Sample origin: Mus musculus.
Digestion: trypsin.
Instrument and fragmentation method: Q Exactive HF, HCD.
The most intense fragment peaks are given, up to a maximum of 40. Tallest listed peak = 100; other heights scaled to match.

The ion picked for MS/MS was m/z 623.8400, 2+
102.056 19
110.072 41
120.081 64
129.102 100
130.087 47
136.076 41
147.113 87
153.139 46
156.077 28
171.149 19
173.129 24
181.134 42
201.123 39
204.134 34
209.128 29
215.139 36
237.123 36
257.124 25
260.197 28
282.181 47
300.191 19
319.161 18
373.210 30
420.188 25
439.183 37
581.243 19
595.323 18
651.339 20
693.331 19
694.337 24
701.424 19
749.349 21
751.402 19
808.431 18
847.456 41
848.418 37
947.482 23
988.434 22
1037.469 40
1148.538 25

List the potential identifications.
ISVVVETVYTH
Reliability: very high, 99%

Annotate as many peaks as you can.
282.18 [b3-H2O], 110.07 [imm(H)], 136.08 [imm(Y)], 201.12 [b2], 848.42 [y7], 156.08 [y1], 257.12 [y2], 420.19 [y3], 173.13 [a2], 947.48 [y8], 749.35 [y6], 300.19 [b3], 102.06 [imm(E)]

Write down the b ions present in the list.
b2 and b3.

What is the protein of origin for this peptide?
Dolichyl-diphosphooligosaccharide--protein glycosyltransferase subunit 1 (Rpn1, Q91YQ5), residues 128 to 138.